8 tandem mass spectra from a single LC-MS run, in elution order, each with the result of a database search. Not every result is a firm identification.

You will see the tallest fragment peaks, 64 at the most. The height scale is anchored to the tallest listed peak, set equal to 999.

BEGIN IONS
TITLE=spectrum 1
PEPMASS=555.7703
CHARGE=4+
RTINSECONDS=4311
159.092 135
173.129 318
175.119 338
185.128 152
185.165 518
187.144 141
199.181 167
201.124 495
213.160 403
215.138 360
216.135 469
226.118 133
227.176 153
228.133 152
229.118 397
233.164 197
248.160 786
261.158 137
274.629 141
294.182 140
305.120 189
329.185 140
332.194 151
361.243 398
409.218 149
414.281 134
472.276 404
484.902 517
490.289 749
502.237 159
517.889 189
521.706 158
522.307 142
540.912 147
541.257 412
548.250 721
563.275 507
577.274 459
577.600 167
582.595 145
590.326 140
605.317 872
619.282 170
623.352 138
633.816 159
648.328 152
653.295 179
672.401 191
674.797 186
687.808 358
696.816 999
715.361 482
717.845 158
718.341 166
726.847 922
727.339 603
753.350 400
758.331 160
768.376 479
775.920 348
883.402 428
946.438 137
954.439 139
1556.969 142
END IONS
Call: unidentified
Observed mass: 2219.052 Da

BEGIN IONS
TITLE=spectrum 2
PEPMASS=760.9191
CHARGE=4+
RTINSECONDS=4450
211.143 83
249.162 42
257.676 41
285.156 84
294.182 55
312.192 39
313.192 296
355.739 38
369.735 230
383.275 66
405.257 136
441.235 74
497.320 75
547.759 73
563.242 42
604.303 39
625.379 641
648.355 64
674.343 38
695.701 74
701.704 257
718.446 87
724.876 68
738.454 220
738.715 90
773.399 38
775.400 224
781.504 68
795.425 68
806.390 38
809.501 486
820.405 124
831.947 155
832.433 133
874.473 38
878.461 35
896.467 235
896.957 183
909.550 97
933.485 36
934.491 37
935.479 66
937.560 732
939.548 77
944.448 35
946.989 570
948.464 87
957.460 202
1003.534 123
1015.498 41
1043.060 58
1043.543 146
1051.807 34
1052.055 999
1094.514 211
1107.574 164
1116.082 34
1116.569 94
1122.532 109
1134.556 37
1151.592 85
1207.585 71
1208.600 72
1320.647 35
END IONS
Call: RIINQLAQPLTEITQLIHHNMSALER as its M+1 isotope
Match confidence: high
Runners-up: -
Molecular formula: C132H223N41O39S
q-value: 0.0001
Observed mass: 3039.647 Da (M+1 peak)
Peak labels: 211.143 = internal PL | 249.162 = b4^2 | 294.182 = internal PLT-18 | 312.192 = internal PLT | 313.192 = b5^2 | 369.735 = b6^2 | 383.275 = b3 | 405.257 = b7^2 | 441.235 = internal PLTE | 497.320 = b4 | 547.759 = y9^2 | 604.303 = y10^2 | 625.379 = b5 | 701.704 = y18^3 | 724.876 = y12^2 | 738.454 = b6 | 775.400 = y13^2 | 781.504 = a7 | 809.501 = b7 | 820.405 = y7 | 831.947 = y14^2 | 896.467 = y15^2 | 937.560 = b8 | 946.989 = y16^2 | 957.460 = y8 | 1003.534 = y17^2 | 1043.060 = y18-18^2 | 1043.543 = y18-17^2 | 1052.055 = y18^2 | 1094.514 = y9 | 1107.574 = y19-17^2 | 1116.082 = y19^2 | 1151.592 = y20^2 | 1207.585 = y10

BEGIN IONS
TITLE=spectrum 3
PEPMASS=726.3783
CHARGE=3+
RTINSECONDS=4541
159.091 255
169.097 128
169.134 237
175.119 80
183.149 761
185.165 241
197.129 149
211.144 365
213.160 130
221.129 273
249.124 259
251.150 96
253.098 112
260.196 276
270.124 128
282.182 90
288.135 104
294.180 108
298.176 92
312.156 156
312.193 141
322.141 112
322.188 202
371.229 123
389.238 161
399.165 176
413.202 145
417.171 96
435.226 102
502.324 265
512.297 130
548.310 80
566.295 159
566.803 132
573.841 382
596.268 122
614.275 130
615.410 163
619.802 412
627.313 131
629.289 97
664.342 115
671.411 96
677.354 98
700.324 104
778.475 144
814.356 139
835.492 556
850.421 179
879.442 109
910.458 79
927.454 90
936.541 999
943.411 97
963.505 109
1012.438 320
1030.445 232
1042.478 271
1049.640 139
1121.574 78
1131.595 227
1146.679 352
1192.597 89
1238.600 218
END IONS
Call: WTEPISDGGSPITGYIIELK as its M+1 isotope
Match confidence: high
Runners-up: -
Molecular formula: C100H154N22O32
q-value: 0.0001
Observed mass: 2176.113 Da (M+1 peak)
Peak labels: 159.091 = imm W | 183.149 = internal PI-28 | 211.144 = internal PI | 260.196 = y2 | 270.124 = b2-18 | 288.135 = b2 | 294.180 = internal PIT-18 | 298.176 = internal PIS | 312.193 = internal PIT | 322.141 = internal TGY | 371.229 = y3-18 | 389.238 = y3 | 399.165 = b3-18 | 413.202 = internal PISD | 417.171 = b3 | 435.226 = internal ITGY | 502.324 = y4 | 573.841 = y10^2 | 615.410 = y5 | 627.313 = b5 | 778.475 = y6 | 835.492 = y7 | 936.541 = y8 | 943.411 = b9 | 1012.438 = b10-18 | 1030.445 = b10 | 1146.679 = y10

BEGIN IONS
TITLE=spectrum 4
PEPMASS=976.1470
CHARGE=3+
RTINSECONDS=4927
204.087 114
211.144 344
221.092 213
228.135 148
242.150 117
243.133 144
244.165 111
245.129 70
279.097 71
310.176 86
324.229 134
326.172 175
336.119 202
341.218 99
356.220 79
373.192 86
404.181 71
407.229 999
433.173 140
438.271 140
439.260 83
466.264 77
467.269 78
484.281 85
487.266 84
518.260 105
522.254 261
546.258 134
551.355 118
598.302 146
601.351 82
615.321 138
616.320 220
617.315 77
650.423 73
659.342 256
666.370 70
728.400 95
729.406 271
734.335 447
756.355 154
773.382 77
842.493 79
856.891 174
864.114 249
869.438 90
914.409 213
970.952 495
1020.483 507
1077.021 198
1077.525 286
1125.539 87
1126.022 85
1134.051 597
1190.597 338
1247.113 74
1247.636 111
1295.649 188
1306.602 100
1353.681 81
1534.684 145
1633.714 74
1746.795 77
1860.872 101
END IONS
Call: GYDPLLNLVLDNTSEYLRDPDDPYK as its M+1 isotope
Match confidence: high
Runners-up: -
Molecular formula: C131H197N31O45
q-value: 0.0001
Observed mass: 2925.419 Da (M+1 peak)
Peak labels: 211.144 = internal PL | 221.092 = b2 | 228.135 = internal LN | 279.097 = internal YD | 310.176 = y2 | 324.229 = internal PLL | 326.172 = internal DPL | 336.119 = b3 | 341.218 = internal LLN | 407.229 = y3 | 433.173 = b4 | 438.271 = internal PLLN | 518.260 = a5 | 522.254 = y4 | 546.258 = b5 | 551.355 = internal PLLNL | 650.423 = internal PLLNLV | 659.342 = b6 | 734.335 = y6 | 756.355 = b7-17 | 773.382 = b7 | 856.891 = y14^2 | 869.438 = b8-17 | 914.409 = y15^2 | 970.952 = y16^2 | 1020.483 = y17^2 | 1077.021 = y18^2 | 1077.525 = y18^2 isotope | 1125.539 = y19-17^2 | 1134.051 = y19^2 | 1190.597 = y20^2 | 1247.113 = y21^2 | 1295.649 = y22^2

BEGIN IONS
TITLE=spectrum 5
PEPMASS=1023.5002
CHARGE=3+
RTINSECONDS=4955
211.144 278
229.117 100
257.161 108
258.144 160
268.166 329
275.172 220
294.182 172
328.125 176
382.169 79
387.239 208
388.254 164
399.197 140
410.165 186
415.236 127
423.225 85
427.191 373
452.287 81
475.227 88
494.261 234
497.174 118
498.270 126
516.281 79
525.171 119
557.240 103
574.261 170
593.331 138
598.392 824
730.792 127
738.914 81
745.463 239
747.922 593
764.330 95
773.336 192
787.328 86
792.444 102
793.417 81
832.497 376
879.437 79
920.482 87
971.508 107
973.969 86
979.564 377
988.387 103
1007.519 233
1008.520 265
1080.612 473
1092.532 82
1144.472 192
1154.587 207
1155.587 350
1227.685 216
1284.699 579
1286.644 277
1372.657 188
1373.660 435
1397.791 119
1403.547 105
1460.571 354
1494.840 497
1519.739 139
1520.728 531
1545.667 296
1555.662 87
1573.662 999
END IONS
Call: LDEFC(cam)GEHGVSGDGLPLGFTFSFPLIQK as its M+1 isotope
Match confidence: high
Runners-up: -
Molecular formula: C141H207N33O42S
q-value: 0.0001
Observed mass: 3067.479 Da (M+1 peak)
Peak labels: 211.144 = internal LP | 229.117 = b2 | 257.161 = y2-18 | 258.144 = y2-17 | 268.166 = internal GLP | 275.172 = y2 | 388.254 = y3 | 415.236 = internal PLGF | 452.287 = internal PLIQ | 516.281 = internal PLGFT | 598.392 = y5 | 730.792 = b14^2 | 738.914 = y13-18^2 | 745.463 = y6 | 747.922 = y13^2 | 787.328 = b15^2 | 832.497 = y7 | 979.564 = y8 | 988.387 = b8 | 1080.612 = y9 | 1144.472 = b10 | 1227.685 = y10 | 1284.699 = y11 | 1397.791 = y12 | 1403.547 = b13 | 1460.571 = b14 | 1494.840 = y13 | 1545.667 = a15 | 1555.662 = b15-18 | 1573.662 = b15

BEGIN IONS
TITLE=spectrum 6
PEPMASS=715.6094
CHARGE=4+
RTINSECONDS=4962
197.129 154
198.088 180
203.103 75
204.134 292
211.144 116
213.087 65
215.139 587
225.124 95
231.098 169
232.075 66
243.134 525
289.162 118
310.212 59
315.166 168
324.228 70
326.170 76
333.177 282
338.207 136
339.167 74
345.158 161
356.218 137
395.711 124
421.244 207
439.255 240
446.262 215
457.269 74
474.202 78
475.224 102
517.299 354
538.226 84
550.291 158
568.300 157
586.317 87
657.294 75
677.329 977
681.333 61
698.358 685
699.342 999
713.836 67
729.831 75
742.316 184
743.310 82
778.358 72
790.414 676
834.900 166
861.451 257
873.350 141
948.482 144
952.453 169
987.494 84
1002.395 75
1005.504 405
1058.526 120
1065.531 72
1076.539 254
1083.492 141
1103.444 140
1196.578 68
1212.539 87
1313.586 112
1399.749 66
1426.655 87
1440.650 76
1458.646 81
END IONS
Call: ELLTEMGFDGDHIPIIAGSALC(cam)ALEGK as its M+2 isotope
Match confidence: high
Runners-up: -
Molecular formula: C125H201N31O41S2
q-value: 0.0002
Observed mass: 2858.408 Da (M+2 peak)
Peak labels: 203.103 = internal TE-28 | 204.134 = y2 | 211.144 = internal IP | 213.087 = internal TE-18 | 215.139 = a2 | 225.124 = b2-18 | 231.098 = internal TE | 232.075 = internal C(cam)A | 243.134 = b2 | 315.166 = y3-18 | 324.228 = internal IPI | 333.177 = y3 | 338.207 = b3-18 | 339.167 = y6^2 | 345.158 = internal ALC(cam) | 356.218 = b3 | 395.711 = y7^2 | 439.255 = b4-18 | 446.262 = y4 | 457.269 = b4 | 474.202 = internal C(cam)ALE | 475.224 = internal LTEM | 517.299 = y5 | 568.300 = b5-18 | 677.329 = y6 | 699.342 = b6-18 | 729.831 = b13^2 | 778.358 = b14^2 | 790.414 = y7 | 834.900 = b15^2 | 861.451 = y8 | 948.482 = y9 | 987.494 = y10-18 | 1005.504 = y10 | 1058.526 = y11-18 | 1076.539 = y11 | 1399.749 = y14 | 1440.650 = b13-18 | 1458.646 = b13

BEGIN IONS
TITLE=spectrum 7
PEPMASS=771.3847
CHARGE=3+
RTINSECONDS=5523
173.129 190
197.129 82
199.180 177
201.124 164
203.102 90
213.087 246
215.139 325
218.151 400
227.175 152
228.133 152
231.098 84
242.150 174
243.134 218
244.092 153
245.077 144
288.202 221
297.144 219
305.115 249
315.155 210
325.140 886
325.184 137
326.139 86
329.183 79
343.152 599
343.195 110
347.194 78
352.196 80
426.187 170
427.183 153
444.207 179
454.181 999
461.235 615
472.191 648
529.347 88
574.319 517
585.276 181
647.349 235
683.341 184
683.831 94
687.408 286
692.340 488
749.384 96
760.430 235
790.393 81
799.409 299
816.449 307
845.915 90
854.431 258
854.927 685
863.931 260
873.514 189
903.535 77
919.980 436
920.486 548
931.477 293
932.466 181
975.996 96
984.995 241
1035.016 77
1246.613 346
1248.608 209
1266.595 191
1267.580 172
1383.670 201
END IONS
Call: LETELQ(deam)TLHSDLDELLNEAK
Match confidence: fairly high
Runners-up: -
Molecular formula: C99H162N24O39
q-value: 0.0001
Observed mass: 2311.132 Da
Peak labels: 199.180 = internal LL-28 | 201.124 = y2-17 | 203.102 = internal ET-28 | 213.087 = internal ET-18 | 215.139 = a2 | 218.151 = y2 | 227.175 = internal LL | 228.133 = internal LN | 231.098 = internal ET | 243.134 = b2 | 244.092 = internal NE | 245.077 = internal DE | 329.183 = y3-18 | 347.194 = y3 | 444.207 = y4-17 | 461.235 = y4 | 574.319 = y5 | 683.341 = y12-18^2 | 683.831 = y12-17^2 | 687.408 = y6 | 692.340 = y12^2 | 790.393 = y14-18^2 | 799.409 = y14^2 | 816.449 = y7 | 854.927 = y15-18^2 | 863.931 = y15^2 | 920.486 = y16^2 | 931.477 = y8 | 975.996 = y17-18^2 | 984.995 = y17^2 | 1246.613 = y11 | 1383.670 = y12

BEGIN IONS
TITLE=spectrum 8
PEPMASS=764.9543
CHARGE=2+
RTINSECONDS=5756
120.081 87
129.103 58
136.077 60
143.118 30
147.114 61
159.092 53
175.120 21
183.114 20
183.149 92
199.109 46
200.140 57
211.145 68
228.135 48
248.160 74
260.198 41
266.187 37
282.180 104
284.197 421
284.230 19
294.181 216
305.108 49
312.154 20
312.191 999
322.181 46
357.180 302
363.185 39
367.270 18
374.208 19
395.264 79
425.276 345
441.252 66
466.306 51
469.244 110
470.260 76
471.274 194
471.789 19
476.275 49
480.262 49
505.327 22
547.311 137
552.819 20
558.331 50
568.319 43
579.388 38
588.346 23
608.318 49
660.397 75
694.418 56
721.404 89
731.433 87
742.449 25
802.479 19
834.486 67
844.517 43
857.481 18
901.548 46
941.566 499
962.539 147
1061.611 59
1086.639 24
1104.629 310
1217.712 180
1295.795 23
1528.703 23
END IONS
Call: (fo)-IGIIYPLAIALDTK
Match confidence: fairly high
Runners-up: -
Molecular formula: C73H121N15O20
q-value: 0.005
Observed mass: 1527.894 Da
Peak labels: 129.103 = y1-18 | 136.077 = imm Y | 147.114 = y1 | 183.149 = internal PL-28 | 199.109 = b2 | 211.145 = internal PL | 248.160 = y2 | 282.180 = internal PLA | 284.197 = a3 | 294.181 = b3-18 | 312.191 = b3 | 363.185 = y3 | 374.208 = internal IYP | 395.264 = internal PLAI | 425.276 = b4 | 466.306 = internal PLAIA | 476.275 = y4 | 547.311 = y5 | 552.819 = y10^2 | 579.388 = internal PLAIAL | 588.346 = b5 | 660.397 = y6 | 694.418 = y13^2 | 731.433 = y7 | 844.517 = y8 | 941.566 = y9 | 1086.639 = y10-18 | 1104.629 = y10 | 1217.712 = y11

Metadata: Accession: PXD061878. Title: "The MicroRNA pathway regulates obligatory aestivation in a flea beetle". Organism: Psylliodes chrysocephalus. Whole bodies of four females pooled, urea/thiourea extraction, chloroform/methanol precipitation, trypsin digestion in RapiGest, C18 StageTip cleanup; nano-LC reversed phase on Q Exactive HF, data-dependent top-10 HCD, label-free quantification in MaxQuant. Recorded for this sample: material: whole body, adult females (pool of 4). enzyme=trypsin. Which fragmentation method? HCD.